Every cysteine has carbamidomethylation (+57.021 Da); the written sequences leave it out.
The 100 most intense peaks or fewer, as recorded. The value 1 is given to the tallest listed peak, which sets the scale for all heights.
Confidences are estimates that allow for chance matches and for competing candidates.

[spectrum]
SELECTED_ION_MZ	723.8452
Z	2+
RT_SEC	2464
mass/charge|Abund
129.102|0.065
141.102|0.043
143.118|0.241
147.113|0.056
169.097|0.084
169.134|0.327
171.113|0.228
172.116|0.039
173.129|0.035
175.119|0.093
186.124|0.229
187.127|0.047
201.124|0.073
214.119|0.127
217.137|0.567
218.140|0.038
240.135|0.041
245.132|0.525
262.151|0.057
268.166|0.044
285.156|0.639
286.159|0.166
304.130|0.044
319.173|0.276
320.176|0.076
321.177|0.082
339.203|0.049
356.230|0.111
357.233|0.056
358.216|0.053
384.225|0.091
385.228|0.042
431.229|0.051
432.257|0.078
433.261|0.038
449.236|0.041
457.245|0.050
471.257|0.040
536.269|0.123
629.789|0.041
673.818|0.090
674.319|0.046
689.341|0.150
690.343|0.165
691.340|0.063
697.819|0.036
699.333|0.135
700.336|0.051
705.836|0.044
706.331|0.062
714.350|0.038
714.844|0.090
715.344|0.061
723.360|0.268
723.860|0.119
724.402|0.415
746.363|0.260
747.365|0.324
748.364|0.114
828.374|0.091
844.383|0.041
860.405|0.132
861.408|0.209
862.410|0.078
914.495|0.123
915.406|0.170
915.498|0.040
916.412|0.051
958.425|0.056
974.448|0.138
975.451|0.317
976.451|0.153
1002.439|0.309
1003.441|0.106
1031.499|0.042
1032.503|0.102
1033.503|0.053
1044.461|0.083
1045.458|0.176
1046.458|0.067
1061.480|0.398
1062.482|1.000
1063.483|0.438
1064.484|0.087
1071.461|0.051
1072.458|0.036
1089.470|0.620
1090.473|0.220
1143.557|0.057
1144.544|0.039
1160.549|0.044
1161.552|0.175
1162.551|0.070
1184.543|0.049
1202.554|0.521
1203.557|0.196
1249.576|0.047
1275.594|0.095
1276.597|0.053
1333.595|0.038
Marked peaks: 129.102 y1-H2O; 147.113 y1; 217.137 a2; 218.140 a2 iso1; 245.132 b2; 321.177 y3; 358.216 b3; 431.229 y4-H2O; 449.236 y4; 536.269 y5; 699.333 y6; 700.336 y6 iso1; 714.844 p-H2O 2+; 715.344 p-H2O 2+ iso1; 828.374 y7; 915.406 y8; 916.412 y8 iso1; 1002.439 y9; 1003.441 y9 iso1; 1071.461 y10-H2O; 1072.458 y10-H2O iso1; 1089.470 y10; 1090.473 y10 iso1; 1184.543 y11-H2O; 1202.554 y11; 1203.557 y11 iso1; 1333.595 y12
Putative peptide: LMLSSSEYSQSSK
Estimated probability: 99%
Molecular formula: C60H99N15O24S
Share of listed intensity explained: 31%
Cleavages seen: 11 of 12
Likely interfering peptide: GINVSNNGPCLGSR, charge 2, m/z 722.85; its peaks: 171.113 b2; 175.119 y1; 262.151 y2; 285.156 b3; 319.173 y3; 384.225 b4; 432.257 y4; 471.257 b5; 689.341 y6; 746.363 y7; 860.405 y8; 974.448 y9; 1061.480 y10; 1160.549 y11

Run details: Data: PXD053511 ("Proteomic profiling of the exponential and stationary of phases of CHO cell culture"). Source organism: Cricetulus griseus. The sample: strain: CHO-K1GS (non-antibody producing); material: cell pellet; medium: CD FortiCHO with 4 mM L-glutamine; treatment: cycloheximide before harvest; dose: 100 µg/ml for 5 min; time: 96 h (exponential phase). Digestion was done with trypsin. Mass spectrometer: Orbitrap Eclipse. Fragmentation method: HCD.